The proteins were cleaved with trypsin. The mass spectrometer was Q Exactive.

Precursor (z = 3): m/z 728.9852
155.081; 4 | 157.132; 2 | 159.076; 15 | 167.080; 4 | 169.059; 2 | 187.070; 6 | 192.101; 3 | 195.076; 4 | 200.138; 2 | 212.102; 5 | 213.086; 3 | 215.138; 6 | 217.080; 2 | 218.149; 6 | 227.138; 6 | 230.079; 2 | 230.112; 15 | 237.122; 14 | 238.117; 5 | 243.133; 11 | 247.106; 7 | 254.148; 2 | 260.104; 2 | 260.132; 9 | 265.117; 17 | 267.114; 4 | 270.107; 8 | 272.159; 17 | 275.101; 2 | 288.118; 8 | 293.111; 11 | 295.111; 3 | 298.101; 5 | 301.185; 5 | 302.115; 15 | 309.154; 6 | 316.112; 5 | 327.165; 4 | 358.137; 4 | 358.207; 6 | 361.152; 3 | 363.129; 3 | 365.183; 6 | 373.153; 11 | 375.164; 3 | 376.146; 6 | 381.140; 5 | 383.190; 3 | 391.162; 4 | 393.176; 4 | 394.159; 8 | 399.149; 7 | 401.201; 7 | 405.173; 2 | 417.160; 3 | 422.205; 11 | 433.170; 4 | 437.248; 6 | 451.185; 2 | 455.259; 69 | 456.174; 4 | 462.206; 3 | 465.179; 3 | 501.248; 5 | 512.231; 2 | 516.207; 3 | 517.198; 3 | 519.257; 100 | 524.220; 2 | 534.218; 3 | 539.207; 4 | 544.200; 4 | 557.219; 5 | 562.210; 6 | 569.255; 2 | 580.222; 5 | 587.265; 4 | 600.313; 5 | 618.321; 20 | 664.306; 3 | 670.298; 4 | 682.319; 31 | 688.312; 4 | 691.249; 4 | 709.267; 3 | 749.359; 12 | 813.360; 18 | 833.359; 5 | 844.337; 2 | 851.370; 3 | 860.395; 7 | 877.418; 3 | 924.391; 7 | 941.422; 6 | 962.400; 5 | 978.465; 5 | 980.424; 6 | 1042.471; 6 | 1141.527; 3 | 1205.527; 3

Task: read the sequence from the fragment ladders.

The precursor is at m/z 728.9852, its charge is 3+, and its neutral mass is 2183.934 Da.

y series (read from the C-terminus; start 19.018, water plus a proton):
y2 218.149: +199.131 = possibly A + K (order not shown)
y3 365.183: +147.034 = M(+15.99)
y4 422.205: +57.022 = G
y5 519.257: +97.052 = P
y6 682.319: +163.062 = Y
y7 813.360: +131.041 = M
y8 941.422: +128.062 = Q
y9 1042.471: +101.049 = T
y10 1205.527: +163.056 = Y
Last y -> MH+ (whole peptide): 979.41 = an unread stretch

In the b series, reading runs from the N-terminus and begins at a proton (1.007):
b2 159.076: +158.069 = possibly A + S, or G + T (order not shown)
b3 272.159: +113.083 = L/I
b4 401.201: +129.042 = E
b? 587.265: +186.064 = possibly W, or A + D, or E + G (order not shown)
b? 688.312: +101.047 = T
b? 851.370: +163.058 = Y
b? 980.424: +129.054 = E

Together the steps give {158.069}LE{186.064}TYEYTQMYPGM[+15.9949]{199.131}, with each open stretch written as its mass. Read L as L or I.

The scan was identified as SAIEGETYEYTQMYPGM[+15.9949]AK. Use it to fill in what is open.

SA accounts for the 158.069 gap (calc. 158.069).
GE accounts for the 186.064 gap (calc. 186.064).
AK accounts for the 199.131 gap (calc. 199.132).
Whole peptide: calculated 2183.939 Da, measured 2183.934.

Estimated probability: 99%
Ions assigned:
| m/z | ion |
|---|---|
| 159.076 | b2 |
| 200.138 | y2-H2O |
| 218.149 | y2 |
| 254.148 | b3-H2O |
| 260.132 | y5++ |
| 270.107 | int GET-H2O |
| 272.159 | b3 |
| 288.118 | int GET |
| 298.101 | int EGE-H2O |
| 301.185 | y3-CH4SO |
| 302.115 | int PGM[+15.9949] |
| 316.112 | int EGE |
| 358.207 | y4-CH4SO |
| 361.152 | int TQM |
| 365.183 | y3 |
| 373.153 | int PGM[+15.9949]A |
| 375.164 | int YTQ-H2O |
| 376.146 | int ETY-H2O |
| 383.190 | b4-H2O |
| 393.176 | int YTQ |
| 394.159 | int ETY |
| 401.201 | b4 |
| 417.160 | int EGET |
| 422.205 | y4 |
| 455.259 | y5-CH4SO |
| 456.174 | int YEY |
| 465.179 | int YPGM[+15.9949] |
| 519.257 | y5 |
| 557.219 | int TYEY |
| 569.255 | b6-H2O |
| 587.265 | b6 |
| 618.321 | y6-CH4SO |
| 670.298 | b7-H2O |
| 682.319 | y6 |
| 688.312 | b7 |
| 749.359 | y7-CH4SO |
| 813.360 | y7 |
| 833.359 | b8-H2O |
| 851.370 | b8 |
| 877.418 | y8-CH4SO |
| 924.391 | y8-NH3 |
| 941.422 | y8 |
| 962.400 | b9-H2O |
| 978.465 | y9-CH4SO |
| 980.424 | b9 |
| 1042.471 | y9 |
| 1141.527 | y10-CH4SO |
| 1205.527 | y10 |